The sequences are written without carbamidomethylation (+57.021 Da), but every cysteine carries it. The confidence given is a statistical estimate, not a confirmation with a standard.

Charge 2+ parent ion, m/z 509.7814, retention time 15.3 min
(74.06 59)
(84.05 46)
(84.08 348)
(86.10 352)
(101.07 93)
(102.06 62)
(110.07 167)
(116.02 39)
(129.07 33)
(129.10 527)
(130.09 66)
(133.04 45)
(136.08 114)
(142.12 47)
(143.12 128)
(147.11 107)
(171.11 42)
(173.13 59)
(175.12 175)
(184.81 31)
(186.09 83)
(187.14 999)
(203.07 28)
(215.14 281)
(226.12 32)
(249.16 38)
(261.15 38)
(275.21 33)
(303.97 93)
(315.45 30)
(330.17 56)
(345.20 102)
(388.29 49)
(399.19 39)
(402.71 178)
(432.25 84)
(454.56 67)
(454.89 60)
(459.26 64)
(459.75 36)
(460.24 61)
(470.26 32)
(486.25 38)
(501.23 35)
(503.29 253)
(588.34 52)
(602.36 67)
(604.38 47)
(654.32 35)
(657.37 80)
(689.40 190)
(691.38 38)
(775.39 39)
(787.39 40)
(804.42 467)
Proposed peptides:
1. TLDSVAKER	0.99
PTMs: none
Calculated monoisotopic mass: 1017.5455 Da
Share of listed intensity explained: 63%
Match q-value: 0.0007
Protein match: Prelamin-A/C (Lmna, P48678)
Location: 91-99
Organism: Mus musculus
Precursor neutral mass: 1017.548 Da
Order not fixed by the main ion series: K7-E8
Assignments: 187.14 is a2; 804.42 is y7; 86.10 is Imm-L/I; 84.08 is Imm-K-NH3; 215.14 is b2; 503.29 is y4; 689.40 is y6; 402.71 is y7 2+; 175.12 is y1; 143.12 is int VA-CO; 345.20 is y6 2+; 432.25 is y3; 602.36 is y5; 459.26 is y8 2+; 102.06 is Imm-E; 74.06 is a1; 330.17 is b3; 84.05 is Imm-E-H2O; 171.11 is int VA; 787.39 is y7-NH3; 399.19 is b4-H2O; 203.07 is int DS

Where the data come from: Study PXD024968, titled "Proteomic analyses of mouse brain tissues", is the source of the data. The sample derives from Mus musculus. Digested with trypsin. These are HCD spectra acquired on Q Exactive HF.